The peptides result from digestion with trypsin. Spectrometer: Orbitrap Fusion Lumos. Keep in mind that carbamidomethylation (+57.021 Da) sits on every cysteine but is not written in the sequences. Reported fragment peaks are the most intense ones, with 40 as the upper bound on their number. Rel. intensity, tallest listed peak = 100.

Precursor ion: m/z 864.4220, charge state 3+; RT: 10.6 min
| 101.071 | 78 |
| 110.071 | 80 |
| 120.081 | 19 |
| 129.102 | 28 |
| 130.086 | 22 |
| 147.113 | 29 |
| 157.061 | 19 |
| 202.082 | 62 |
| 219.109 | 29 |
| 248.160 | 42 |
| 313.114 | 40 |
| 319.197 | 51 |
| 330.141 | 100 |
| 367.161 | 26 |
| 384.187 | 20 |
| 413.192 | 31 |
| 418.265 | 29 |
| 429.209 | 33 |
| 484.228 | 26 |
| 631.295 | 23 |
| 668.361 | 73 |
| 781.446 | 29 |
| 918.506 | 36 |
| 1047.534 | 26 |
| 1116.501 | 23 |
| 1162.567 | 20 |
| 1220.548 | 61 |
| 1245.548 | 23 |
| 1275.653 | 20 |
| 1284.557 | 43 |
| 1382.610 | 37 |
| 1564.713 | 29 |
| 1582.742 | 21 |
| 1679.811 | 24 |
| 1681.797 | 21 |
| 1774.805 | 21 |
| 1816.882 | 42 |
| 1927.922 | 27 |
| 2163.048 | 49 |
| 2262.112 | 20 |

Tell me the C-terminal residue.
Lysine, written K.

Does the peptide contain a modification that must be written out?
Negative.

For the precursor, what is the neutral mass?
2590.244 Da, calculated as (m/z − 1.00728) × 3.

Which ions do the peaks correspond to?
101.071 (immonium Q), 110.071 (immonium H), 120.081 (immonium F), 129.102 (y1-H2O), 130.086 (y1-NH3), 147.113 (y1), 202.082 (b2), 248.160 (y2), 313.114 (b3-NH3), 319.197 (y3), 330.141 (b3), 413.192 (FQH internal), 418.265 (y4), 429.209 (b4), 484.228 (AFQH internal), 668.361 (y6), 781.446 (y7), 918.506 (y8), 1162.567 (y10), 1275.653 (y11), 1679.811 (y14), 1816.882 (y15), 1927.922 (y16-NH3), 2163.048 (y18), 2262.112 (y19)

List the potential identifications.
SNQVAFQHFQELDEHISYVATK - 0.99